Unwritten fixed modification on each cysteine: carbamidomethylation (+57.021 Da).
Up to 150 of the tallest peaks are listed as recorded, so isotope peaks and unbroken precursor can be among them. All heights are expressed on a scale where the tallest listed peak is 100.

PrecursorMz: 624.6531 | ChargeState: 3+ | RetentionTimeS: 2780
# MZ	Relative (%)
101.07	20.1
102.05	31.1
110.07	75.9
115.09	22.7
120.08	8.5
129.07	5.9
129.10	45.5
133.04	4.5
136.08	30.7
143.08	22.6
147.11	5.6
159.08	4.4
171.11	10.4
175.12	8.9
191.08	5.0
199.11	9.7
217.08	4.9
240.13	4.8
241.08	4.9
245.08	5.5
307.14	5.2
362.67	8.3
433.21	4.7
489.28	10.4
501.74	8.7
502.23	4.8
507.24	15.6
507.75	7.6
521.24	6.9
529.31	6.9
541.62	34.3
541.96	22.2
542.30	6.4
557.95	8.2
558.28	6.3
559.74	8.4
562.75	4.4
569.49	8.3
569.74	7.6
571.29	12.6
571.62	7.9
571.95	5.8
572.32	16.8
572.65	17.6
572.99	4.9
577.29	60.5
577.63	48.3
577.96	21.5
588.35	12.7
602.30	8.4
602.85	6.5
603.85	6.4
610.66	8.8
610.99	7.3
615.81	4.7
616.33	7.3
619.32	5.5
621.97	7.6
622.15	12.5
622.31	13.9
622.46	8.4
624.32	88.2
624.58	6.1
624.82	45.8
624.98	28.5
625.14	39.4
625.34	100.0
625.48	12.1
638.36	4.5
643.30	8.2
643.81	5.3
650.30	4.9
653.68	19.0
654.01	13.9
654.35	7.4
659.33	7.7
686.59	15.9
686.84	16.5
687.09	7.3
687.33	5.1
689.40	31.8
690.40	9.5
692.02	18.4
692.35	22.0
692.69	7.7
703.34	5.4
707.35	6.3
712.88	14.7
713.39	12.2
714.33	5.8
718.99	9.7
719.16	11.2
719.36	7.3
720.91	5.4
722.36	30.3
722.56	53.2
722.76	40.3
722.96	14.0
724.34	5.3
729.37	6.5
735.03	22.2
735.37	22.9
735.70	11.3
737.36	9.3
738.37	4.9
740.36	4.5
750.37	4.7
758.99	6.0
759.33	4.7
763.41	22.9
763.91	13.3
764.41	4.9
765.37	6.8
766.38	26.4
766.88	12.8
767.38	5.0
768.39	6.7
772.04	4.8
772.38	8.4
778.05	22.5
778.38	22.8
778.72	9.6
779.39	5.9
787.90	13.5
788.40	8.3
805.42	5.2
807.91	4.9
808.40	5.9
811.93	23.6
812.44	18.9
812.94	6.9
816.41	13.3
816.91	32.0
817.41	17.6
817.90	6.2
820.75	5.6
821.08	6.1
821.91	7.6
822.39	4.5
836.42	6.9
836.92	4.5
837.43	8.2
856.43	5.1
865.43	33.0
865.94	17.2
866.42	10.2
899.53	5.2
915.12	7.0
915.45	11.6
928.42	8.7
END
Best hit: AAPTGNERCP[Oxidation]LTVVQSR, 60%
Neutral mass: 1870.937 Da
Identified fragments:
y1+: 175.12
y4+: 489.28
y5+: 588.35
y6+: 689.40
y10++: 616.33
y13++: 766.38
y14++: 816.91
y15++: 865.43
y15+++: 577.29
b2+: 143.08
b3+: 240.13
y12-NH3++: 729.37
y14-H2O++: 807.91
y14-NH3++: 808.40
y15-H2O++: 856.43
a2+: 115.09
immonium Q: 101.07
immonium E: 102.05
immonium C(cam): 133.04
y15+++ isotope: 577.63
y15+++ 2nd isotope: 577.96
y6+ isotope: 690.40
y13++ isotope: 766.88
y13++ 2nd isotope: 767.38
y14++ isotope: 817.41
y15++ isotope: 865.94

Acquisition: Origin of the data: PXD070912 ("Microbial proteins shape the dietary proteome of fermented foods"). The protein sample was treated with trypsin for digestion. Mass spectrometer Orbitrap Exploris 480, fragmentation HCD.